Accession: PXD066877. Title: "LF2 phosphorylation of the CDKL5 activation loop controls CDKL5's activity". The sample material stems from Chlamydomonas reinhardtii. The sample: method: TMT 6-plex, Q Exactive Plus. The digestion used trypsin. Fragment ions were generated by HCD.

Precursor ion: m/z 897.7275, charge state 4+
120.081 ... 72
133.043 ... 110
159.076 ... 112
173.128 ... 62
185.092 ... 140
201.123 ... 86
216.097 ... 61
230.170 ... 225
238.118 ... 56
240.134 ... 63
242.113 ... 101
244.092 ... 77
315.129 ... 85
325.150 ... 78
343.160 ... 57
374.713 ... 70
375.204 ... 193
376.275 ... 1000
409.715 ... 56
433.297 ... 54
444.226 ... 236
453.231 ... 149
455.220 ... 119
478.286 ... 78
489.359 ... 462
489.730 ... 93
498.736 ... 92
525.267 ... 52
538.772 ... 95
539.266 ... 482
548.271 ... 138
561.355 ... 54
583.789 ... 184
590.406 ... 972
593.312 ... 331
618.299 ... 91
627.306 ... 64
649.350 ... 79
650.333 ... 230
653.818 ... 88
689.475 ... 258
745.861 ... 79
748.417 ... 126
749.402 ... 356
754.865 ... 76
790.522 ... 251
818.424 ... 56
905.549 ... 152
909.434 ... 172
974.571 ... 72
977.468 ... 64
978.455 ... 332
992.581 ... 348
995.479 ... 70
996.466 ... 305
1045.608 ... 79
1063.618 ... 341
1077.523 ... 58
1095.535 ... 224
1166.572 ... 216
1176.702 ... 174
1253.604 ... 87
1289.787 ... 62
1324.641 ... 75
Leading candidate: [+229.1629]-TFNGVC[+57.0215]SVASATTVTGTTNEALLASDTVTLK[+229.1629]
Conf.: very likely, 90%
Runners-up: -
Modified residues: a TMT 6/10/11-plex tag on the N-terminus, carbamidomethylation on C6 and a TMT 6/10/11-plex tag on K31 | Molecular formula: C148[13C]8H261N37[15N]2O54S | Monoisotopic mass: 3586.8806 Da | Error: +0.1 ppm | Matched intensity: 54% | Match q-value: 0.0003 | Measured neutral mass: 3586.881 Da | Residues whose order the peaks leave open: T1-F2, N3-G4, C6-S7, V8-A21
Fragment annotation:
120.081 ... 72 immonium F
133.043 ... 110 immonium C(cam)
159.076 ... 112 internal AS
173.128 ... 62 internal TV-CO
185.092 ... 140 n/a
201.123 ... 86 internal TV
216.097 ... 61 internal TN
230.170 ... 225 cleaved tag
238.118 ... 56 n/a
240.134 ... 63 n/a
242.113 ... 101 n/a
244.092 ... 77 internal NE
315.129 ... 85 internal NEA
325.150 ... 78 n/a
343.160 ... 57 n/a
374.713 ... 70 n/a
375.204 ... 193 n/a
376.275 ... 1000 y1
409.715 ... 56 n/a
433.297 ... 54 n/a
444.226 ... 236 n/a
453.231 ... 149 n/a
455.220 ... 119 n/a
478.286 ... 78 b2
489.359 ... 462 y2
489.730 ... 93 n/a
498.736 ... 92 n/a
525.267 ... 52 n/a
538.772 ... 95 n/a
539.266 ... 482 n/a
548.271 ... 138 n/a
561.355 ... 54 n/a
583.789 ... 184 n/a
590.406 ... 972 y3
593.312 ... 331 n/a
618.299 ... 91 n/a
627.306 ... 64 n/a
649.350 ... 79 b4
650.333 ... 230 n/a
653.818 ... 88 n/a
689.475 ... 258 y4
745.861 ... 79 n/a
748.417 ... 126 b5
749.402 ... 356 n/a
754.865 ... 76 n/a
790.522 ... 251 y5
818.424 ... 56 n/a
905.549 ... 152 y6
909.434 ... 172 n/a
974.571 ... 72 y7-H2O
977.468 ... 64 b7-H2O
978.455 ... 332 b7-NH3
992.581 ... 348 y7
995.479 ... 70 b7
996.466 ... 305 n/a
1045.608 ... 79 y8-H2O
1063.618 ... 341 y8
1077.523 ... 58 b8-NH3
1095.535 ... 224 n/a
1166.572 ... 216 n/a
1176.702 ... 174 y9
1253.604 ... 87 n/a
1289.787 ... 62 y10
1324.641 ... 75 n/a